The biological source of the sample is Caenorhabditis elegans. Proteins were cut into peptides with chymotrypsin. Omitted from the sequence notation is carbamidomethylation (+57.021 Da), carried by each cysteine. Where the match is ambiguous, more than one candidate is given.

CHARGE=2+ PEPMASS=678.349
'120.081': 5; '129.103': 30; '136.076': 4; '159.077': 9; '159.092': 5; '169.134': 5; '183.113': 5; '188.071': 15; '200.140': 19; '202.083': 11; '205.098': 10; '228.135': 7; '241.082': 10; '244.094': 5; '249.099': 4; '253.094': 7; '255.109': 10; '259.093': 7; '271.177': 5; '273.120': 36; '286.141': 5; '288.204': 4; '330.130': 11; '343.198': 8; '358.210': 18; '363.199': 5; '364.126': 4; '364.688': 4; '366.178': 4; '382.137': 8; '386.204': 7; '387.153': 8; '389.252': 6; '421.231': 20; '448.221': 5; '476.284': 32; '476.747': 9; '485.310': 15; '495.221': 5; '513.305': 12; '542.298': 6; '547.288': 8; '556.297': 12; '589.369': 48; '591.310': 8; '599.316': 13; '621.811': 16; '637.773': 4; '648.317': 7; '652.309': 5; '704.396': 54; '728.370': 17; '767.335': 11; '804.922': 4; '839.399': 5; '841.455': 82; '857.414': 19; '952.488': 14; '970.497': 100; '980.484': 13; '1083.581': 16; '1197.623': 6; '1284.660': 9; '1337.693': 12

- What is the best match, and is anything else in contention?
  ASNIEHDISTRL
Est. probability: 0.99
Other candidates: none

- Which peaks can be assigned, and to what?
  b2 (159.077), internal NI-CO (200.140), internal SN (202.083), internal NI (228.135), internal HD (253.094), b3-H2O (255.109), y2-NH3 (271.177), b3 (273.120), y2 (288.204), a4 (358.210), internal EHD-H2O (364.126), internal HDI (366.178), internal EHD (382.137), b4 (386.204), y3 (389.252), y7^2 (421.231), y4 (476.284), y8-H2O^2 (476.747), internal IEHD (495.221), y9^2 (542.298), y5 (589.369), y10^2 (599.316), b6 (652.309), y6 (704.396), b7 (767.335), y7 (841.455), y8-H2O (952.488), y8 (970.497), y9 (1083.581), y10 (1197.623), y11 (1284.660)

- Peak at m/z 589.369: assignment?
  That's y5 at m/z 589.369, in other words the last 5 residues (ISTRL), charge 1+.